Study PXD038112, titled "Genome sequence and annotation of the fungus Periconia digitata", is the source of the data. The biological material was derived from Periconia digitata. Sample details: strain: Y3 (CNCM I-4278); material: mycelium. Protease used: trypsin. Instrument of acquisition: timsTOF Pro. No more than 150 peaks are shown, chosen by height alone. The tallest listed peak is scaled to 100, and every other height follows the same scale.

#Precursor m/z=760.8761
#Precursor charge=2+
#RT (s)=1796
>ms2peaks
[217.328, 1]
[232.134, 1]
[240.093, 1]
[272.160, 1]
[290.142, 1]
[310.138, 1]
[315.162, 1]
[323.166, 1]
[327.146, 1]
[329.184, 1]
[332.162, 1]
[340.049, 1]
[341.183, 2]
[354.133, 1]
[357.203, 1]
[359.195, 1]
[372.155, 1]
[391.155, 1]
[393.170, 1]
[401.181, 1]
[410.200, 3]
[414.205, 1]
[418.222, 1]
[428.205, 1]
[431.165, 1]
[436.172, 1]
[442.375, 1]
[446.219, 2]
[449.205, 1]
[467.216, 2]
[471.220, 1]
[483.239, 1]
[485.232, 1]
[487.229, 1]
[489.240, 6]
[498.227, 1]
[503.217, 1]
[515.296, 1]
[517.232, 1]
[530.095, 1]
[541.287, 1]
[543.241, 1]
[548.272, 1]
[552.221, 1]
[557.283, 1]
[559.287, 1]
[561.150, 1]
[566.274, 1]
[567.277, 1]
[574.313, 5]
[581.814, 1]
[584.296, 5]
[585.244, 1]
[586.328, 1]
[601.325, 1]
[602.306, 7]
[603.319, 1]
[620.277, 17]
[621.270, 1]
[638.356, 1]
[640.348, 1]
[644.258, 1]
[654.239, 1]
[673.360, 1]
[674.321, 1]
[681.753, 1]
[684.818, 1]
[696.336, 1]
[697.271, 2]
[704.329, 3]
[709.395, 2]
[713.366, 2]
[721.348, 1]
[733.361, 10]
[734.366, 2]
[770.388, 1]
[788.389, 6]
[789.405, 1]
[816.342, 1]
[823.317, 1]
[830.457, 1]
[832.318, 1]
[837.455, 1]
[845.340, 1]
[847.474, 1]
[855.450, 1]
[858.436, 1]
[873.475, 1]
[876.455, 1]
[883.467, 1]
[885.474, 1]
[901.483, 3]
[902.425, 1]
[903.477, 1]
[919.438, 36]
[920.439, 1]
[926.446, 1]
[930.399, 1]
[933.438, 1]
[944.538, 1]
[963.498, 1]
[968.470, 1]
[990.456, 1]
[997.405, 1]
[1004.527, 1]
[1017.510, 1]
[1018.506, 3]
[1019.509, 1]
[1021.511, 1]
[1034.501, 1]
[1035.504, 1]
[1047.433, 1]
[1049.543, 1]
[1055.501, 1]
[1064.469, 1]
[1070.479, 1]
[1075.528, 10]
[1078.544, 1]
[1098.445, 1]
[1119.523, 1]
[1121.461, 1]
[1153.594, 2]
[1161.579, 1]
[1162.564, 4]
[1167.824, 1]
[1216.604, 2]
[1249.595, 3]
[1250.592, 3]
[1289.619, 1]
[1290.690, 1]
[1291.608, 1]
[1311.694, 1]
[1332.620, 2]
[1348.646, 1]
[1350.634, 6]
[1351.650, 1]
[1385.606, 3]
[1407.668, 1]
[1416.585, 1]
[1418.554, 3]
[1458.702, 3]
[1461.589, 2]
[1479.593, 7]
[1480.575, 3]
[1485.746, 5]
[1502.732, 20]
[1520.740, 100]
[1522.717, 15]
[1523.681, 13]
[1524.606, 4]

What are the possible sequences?
LGTSSGVWIMQEGR
Confidence: confident, 99%

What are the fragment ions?
489.240 → y4
620.277 → y5
733.361 → y6
919.438 → y7
1018.506 → y8
1075.528 → y9
1162.564 → y10
1249.595 → y11
1350.634 → y12
1407.668 → y13
704.329 → y13 2+
272.160 → b3
359.195 → b4
446.219 → b5
602.306 → b7
788.389 → b8
901.483 → b9
1289.619 → b12
471.220 → y4-H2O
902.425 → y7-NH3
1332.620 → y12-H2O
341.183 → b4-H2O
428.205 → b5-H2O
485.232 → b6-H2O
584.296 → b7-H2O
770.388 → b8-H2O
883.467 → b9-H2O
574.313 → a7
873.475 → a9
1520.740 → p
734.366 → y6 13C
920.439 → y7 13C
1019.509 → y8 13C
1250.592 → y11 13C

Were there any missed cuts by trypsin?
No.

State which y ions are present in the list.
y4, y5, y6, y7, y8, y9, y10, y11, y12 and y13.

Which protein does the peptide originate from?
Phosphodeoxyriboaldolase (PDIGIT_LOCUS9057, A0A9W4UIJ3), residues 379 to 392.

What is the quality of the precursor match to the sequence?
Calculation gives m/z 760.8799, hence an error of -5.0 ppm.